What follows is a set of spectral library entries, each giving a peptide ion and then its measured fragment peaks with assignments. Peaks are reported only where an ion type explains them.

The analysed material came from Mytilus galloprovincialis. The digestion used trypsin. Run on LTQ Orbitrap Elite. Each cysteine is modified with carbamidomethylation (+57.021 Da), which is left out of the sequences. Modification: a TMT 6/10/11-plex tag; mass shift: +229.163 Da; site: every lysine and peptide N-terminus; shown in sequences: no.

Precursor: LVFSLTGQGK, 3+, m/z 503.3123
* 230.1699 -> 100 (tag ion)
* 343.2542 -> 34 (b1)
* 376.2758 -> 18 (y1)
* 433.2972 -> 47 (y2)
* 442.3224 -> 52 (b2)
* 589.3909 -> 47 (b3)
* 618.3759 -> 24 (y4)
* 658.4121 -> 20 (b4-H2O)
* 676.4219 -> 62 (b4)
Probability: 0.99

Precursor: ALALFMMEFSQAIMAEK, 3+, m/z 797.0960
* 104.0528 -> 26 (imm(M))
* 120.0808 -> 42 (imm(F))
* 157.1344 -> 3 (internal LA-CO)
* 185.1290 -> 3 (internal LA)
* 200.1033 -> 4 (internal QA)
* 216.0986 -> 6 (internal SQ)
* 230.1703 -> 25 (tag ion)
* 235.1087 -> 4 (internal FS)
* 261.0907 -> 8 (internal ME)
* 287.1350 -> 5 (internal SQA)
* 301.2078 -> 6 (b1)
* 376.2756 -> 17 (y1)
* 414.2923 -> 14 (b2)
* 434.2043 -> 3 (internal FSQA)
* 485.3283 -> 32 (b3)
* 505.3185 -> 17 (y2)
* 576.3557 -> 26 (y3)
* 598.4133 -> 65 (b4)
* 707.3964 -> 34 (y4)
* 717.4869 -> 9 (a5)
* 745.4817 -> 100 (b5)
* 820.4773 -> 14 (y5)
* 848.5256 -> 6 (a6)
* 876.5222 -> 62 (b6)
* 891.5172 -> 13 (y6)
* 1007.5688 -> 12 (b7)
* 1136.6079 -> 22 (b8)
* 1283.6671 -> 6 (b9)
* 1352.6880 -> 4 (b10-H2O)
Probability: 0.99

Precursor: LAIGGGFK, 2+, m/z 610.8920
* 120.0807 -> 7 (imm(F))
* 230.1702 -> 100 (tag ion)
* 315.2589 -> 21 (a1)
* 343.2540 -> 27 (b1)
* 376.2757 -> 16 (y1)
* 386.2961 -> 6 (a2)
* 414.2910 -> 31 (b2)
* 499.3788 -> 3 (a3)
* 523.3417 -> 3 (y2)
* 527.3741 -> 9 (b3)
* 580.3647 -> 5 (y3)
* 584.3970 -> 3 (b4)
* 637.3861 -> 7 (y4)
* 641.4156 -> 2 (b5)
* 694.4086 -> 25 (y5)
* 698.4410 -> 5 (b6)
* 807.4945 -> 10 (y6)
* 878.5283 -> 14 (y7)
* 1220.7729 -> 10 (precursor)
Probability: 0.99

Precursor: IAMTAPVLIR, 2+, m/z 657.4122
* 158.0925 -> 7 (y1-NH3)
* 175.1191 -> 44 (y1)
* 230.1703 -> 100 (tag ion)
* 268.1658 -> 4 (internal APV)
* 271.1765 -> 9 (y2-NH3)
* 286.1222 -> 7 (internal AMT-H2O)
* 288.2031 -> 7 (y2)
* 304.1329 -> 7 (internal AMT)
* 310.2122 -> 18 (internal PVL)
* 315.2592 -> 28 (a1)
* 343.2545 -> 31 (b1)
* 384.2610 -> 9 (y3-NH3)
* 414.2916 -> 18 (b2)
* 517.3352 -> 6 (a3)
* 545.3315 -> 14 (b3)
* 580.3822 -> 12 (y5-NH3)
* 597.4098 -> 13 (y5)
* 628.3687 -> 9 (b4-H2O)
* 646.3799 -> 32 (b4)
* 668.4467 -> 7 (y6)
* 689.4210 -> 4 (a5)
* 699.4069 -> 7 (b5-H2O)
* 717.4169 -> 60 (b5)
* 769.4951 -> 6 (y7)
* 814.4621 -> 4 (b6)
* 900.5347 -> 6 (y8)
* 913.5369 -> 10 (b7)
* 971.5704 -> 33 (y9)
Probability: 0.99